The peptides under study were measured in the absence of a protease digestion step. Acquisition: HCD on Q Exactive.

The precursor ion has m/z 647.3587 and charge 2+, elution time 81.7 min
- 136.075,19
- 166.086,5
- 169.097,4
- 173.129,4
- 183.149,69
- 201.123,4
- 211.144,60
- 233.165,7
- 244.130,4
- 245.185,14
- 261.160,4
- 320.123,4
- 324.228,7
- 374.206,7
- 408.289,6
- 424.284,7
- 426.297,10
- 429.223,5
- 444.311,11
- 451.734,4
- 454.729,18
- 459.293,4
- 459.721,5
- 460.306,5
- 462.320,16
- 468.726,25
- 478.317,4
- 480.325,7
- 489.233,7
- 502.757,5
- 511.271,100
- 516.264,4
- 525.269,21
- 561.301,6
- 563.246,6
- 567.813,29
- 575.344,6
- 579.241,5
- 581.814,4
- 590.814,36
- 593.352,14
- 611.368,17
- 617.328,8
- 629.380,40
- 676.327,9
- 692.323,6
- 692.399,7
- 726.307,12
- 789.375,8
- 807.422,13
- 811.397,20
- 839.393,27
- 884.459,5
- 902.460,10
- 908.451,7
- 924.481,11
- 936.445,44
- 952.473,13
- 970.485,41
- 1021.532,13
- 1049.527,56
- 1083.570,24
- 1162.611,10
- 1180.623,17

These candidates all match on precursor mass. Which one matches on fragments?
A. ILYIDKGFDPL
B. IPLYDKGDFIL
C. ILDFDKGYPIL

Result: B, IPLYDKGDFIL. Tally of matched b and y ions: 4 for A, 15 for B and 8 for C.

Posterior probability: 99%
Matched peaks:
y(2) 245.185
y(6) 692.399
y(7) 807.422
y(8) 970.485
y(9) 1083.570
y(10) 1180.623
y(10) 2+ 590.814
b(2) 211.144
b(3) 324.228
b(8) 902.460
b(8) 2+ 451.734
b(9) 1049.527
b(9) 2+ 525.269
b(10) 1162.611
b(10) 2+ 581.814
y(8)-H2O 952.473
b(9)-H2O 2+ 516.264
a(2) 183.149
a(9) 1021.532
FI-CO internal 233.165
DK internal 244.130
FI internal 261.160
GDF internal 320.123
PLY internal 374.206
PLYD internal 489.233
PLYDK internal 617.328
imm(Y) 136.075